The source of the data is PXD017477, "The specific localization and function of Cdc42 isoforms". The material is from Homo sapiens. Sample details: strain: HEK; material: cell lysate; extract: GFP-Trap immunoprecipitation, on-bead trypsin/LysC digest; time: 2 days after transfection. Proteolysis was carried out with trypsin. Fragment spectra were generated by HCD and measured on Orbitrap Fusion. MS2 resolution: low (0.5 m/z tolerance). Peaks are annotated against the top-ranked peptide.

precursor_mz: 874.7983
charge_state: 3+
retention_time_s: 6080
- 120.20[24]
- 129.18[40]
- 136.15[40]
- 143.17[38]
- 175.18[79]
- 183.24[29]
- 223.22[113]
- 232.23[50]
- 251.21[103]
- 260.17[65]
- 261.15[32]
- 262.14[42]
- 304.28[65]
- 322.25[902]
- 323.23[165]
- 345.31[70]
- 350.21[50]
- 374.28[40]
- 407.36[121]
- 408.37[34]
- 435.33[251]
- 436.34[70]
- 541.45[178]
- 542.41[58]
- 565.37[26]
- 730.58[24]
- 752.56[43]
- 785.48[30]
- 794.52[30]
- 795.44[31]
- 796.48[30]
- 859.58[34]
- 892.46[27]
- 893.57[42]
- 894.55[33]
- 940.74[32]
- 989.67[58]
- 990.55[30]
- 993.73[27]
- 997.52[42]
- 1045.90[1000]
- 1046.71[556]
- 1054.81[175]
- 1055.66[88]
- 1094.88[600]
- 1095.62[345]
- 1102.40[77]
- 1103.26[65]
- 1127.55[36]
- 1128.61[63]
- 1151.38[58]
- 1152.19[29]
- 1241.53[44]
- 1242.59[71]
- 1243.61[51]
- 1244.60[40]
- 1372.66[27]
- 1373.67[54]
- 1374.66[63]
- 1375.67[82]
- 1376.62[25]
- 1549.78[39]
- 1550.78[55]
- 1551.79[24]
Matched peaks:
- 120.20: imm F
- 136.15: imm Y
- 175.18: y1
- 232.23: y2
- 304.28: b3-18
- 322.25: b3
- 345.31: y3
- 407.36: a4
- 435.33: b4
- 436.34: b4 13C
- 541.45: y5
- 542.41: y5 13C
- 940.74: y16-98^2
- 989.67: y16^2
- 1045.90: y17^2 or y18-98^2
- 1054.81: b9
- 1055.66: b9 13C
- 1094.88: y18^2
- 1102.40: y19-98^2
- 1151.38: y19^2
Candidate: IAHIPLYFVNAQFPRFS(+79.97)PVLGR
Assignment confidence: good
Modifications: phosphorylation on S17
Chemical formula: C123H185N32O30P
Theoretical neutral mass: 2621.3672 Da
Mass error: +2.2 ppm
Explained intensity: 58%
Residues whose order the peaks leave open: I1-H3, P5-L6, Y7-V9, N10-S17, P18-V19